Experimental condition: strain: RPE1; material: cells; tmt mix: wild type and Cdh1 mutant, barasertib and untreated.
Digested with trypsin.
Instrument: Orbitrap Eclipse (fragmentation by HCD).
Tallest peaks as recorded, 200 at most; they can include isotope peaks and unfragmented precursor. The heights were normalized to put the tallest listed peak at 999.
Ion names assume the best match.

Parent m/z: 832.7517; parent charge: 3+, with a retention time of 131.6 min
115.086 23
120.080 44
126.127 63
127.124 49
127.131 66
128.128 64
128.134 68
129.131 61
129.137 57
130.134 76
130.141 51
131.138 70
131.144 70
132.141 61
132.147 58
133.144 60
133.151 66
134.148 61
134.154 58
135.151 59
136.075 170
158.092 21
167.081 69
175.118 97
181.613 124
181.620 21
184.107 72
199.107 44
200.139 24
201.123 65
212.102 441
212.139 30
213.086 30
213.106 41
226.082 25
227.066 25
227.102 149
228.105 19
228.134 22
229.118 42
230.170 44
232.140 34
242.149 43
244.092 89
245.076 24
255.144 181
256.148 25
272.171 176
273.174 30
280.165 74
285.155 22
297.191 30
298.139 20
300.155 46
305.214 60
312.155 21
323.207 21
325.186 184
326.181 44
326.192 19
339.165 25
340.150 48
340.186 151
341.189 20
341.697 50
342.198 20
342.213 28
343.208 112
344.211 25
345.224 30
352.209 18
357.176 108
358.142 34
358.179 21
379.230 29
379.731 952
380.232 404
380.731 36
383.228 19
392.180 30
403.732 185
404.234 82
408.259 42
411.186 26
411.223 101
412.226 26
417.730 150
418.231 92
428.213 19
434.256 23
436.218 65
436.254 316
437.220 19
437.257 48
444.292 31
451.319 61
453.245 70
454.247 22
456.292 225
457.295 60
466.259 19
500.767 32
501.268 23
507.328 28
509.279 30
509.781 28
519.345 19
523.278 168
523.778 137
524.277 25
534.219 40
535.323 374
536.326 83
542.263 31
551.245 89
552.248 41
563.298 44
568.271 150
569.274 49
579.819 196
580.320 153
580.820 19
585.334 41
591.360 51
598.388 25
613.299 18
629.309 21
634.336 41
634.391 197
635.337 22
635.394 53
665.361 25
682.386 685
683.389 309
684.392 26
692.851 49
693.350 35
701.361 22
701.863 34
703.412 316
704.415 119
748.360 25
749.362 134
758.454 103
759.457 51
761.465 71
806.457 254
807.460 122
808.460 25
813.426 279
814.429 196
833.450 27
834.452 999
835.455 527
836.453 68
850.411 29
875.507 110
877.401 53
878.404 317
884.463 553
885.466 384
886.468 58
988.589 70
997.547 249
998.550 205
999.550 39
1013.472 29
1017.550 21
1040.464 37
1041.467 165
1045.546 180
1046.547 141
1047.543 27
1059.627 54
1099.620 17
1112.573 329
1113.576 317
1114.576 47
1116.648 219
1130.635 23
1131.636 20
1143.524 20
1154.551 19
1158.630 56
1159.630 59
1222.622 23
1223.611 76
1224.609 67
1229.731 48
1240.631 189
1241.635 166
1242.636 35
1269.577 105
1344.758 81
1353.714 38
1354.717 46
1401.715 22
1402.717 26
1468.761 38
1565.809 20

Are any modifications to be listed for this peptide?
Yes, record a TMTpro tag on the N-terminus and phosphorylation on S4.

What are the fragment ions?
y1 (175.118); y2 (272.171); y3 (343.208); y4 (456.292); y5 (585.334); y6 (682.386); y6 2+ (341.697); y7 (813.426); y8 (884.463); y9 (997.547); y10 (1112.573); y11 (1240.631); y12 (1353.714); b1 (436.254); b2 (535.323); b3 (634.391); b7 (1143.524); y1-NH3 (158.092); y2-NH3 (255.144); y3-NH3 (326.181); y6-NH3 (665.361); y11-H2O (1222.622); y11-NH3 (1223.611); b4-H3PO4 (703.412); b5-H3PO4 (834.452); b7-H3PO4 (1045.546); b8-H3PO4 (1158.630); b10-H3PO4 (1401.715); a1 (408.259); a2 (507.328); int(PN-CO) (184.107); int(PE-CO) (199.107); int(NL-CO) (200.139); int(DI-CO) (201.123); int(PN) (212.102); int(PE) (227.102); int(NL) (228.134); int(DI) (229.118); int(LQ) (242.149); int(QD) (244.092); int(DIA) (300.155); int(PNL) (325.186); int(PEL) (340.186); int(LQD) (357.176); int(MPE) (358.142); int(PELA) (411.223); int(QDIA) (428.213); int(PNLQ) (453.245); int(PNLQD) (568.271); cleaved tag (305.214); reporter (126.127); reporter (127.124); reporter (127.131); reporter (128.128); reporter (128.134); reporter (129.131); reporter (129.137); reporter (130.134); reporter (130.141); reporter (131.138); reporter (131.144); reporter (132.141); reporter (132.147); reporter (133.144); reporter (133.151); reporter (134.148); reporter (134.154); reporter (135.151); int(PN) 13C (213.106); int(PE) 13C (228.105); y2-NH3 13C (256.148); y2 13C (273.174); int(PNL) 13C (326.192); int(PEL) 13C (341.189); y6 2+ 13C (342.198); y3 13C (344.211); int(LQD) 13C (358.179); int(PELA) 13C (412.226); b1 13C (437.257); int(PNLQ) 13C (454.247); y4 13C (457.295); b2 13C (536.326); int(PNLQD) 13C (569.274); b3 13C (635.394); y6 13C (683.389); y6 13C2 (684.392); b4-H3PO4 13C (704.415); y7 13C (814.429); b5-H3PO4 13C (835.455); b5-H3PO4 13C2 (836.453); y8 13C (885.466); y8 13C2 (886.468); y9 13C (998.550); y9 13C2 (999.550); b7-H3PO4 13C (1046.547); b7-H3PO4 13C2 (1047.543); y10 13C (1113.576); y10 13C2 (1114.576); b8-H3PO4 13C (1159.630); y11-NH3 13C (1224.609); y11 13C (1241.635); y11 13C2 (1242.636); y12 13C (1354.717); b10-H3PO4 13C (1402.717)

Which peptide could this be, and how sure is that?
  [TMTpro]-MVVS[Phospho]MPNLQDIAMPELAPR | very strong